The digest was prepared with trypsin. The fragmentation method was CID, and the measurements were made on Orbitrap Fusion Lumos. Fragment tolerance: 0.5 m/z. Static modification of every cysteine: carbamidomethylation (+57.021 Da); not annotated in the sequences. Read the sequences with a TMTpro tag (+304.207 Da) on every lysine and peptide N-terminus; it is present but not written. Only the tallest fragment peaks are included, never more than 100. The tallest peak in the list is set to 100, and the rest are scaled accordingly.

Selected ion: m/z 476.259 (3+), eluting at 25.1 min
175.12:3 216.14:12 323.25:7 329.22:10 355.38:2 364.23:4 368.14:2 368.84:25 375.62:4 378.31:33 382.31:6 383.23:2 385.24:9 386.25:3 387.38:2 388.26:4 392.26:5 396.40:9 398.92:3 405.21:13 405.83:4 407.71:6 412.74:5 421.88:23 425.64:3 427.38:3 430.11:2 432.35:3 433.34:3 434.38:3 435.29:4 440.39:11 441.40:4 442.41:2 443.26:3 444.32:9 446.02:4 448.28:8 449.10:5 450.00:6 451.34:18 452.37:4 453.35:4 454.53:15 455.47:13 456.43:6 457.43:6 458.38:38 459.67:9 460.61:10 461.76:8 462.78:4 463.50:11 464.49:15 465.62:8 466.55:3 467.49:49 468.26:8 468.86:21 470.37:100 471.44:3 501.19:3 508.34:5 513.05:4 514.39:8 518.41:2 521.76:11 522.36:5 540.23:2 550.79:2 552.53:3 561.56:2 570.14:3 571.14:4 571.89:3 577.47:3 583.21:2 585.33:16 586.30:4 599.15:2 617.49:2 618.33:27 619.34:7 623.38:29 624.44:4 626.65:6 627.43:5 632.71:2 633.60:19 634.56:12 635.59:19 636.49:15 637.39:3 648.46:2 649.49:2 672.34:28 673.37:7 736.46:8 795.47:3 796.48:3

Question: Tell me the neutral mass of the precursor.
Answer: Taking the proton mass 1.00728 off the m/z and then multiplying by 3 gives 1425.755 Da.

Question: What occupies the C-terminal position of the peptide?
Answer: That is arginine (R).

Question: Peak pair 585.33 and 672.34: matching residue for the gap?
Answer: Difference 87.01, in line with serine (S) (residue mass 87.03).

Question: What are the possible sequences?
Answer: SPEHSAEPIR
Estimated confidence: very high, 98%

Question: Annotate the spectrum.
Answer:
  175.12 y1
  385.24 y3
  585.33 y5
  672.34 y6
  405.21 y7++
  392.26 b1
  618.33 b3
  378.31 b4++
  421.88 b5++
  521.76 b7++
  386.25 y3 isotope
  586.30 y5 isotope
  619.34 b3 isotope
  673.37 y6 isotope

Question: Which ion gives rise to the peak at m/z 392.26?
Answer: What appears at m/z 392.26 is b1, namely the first residue (S), charge 1+.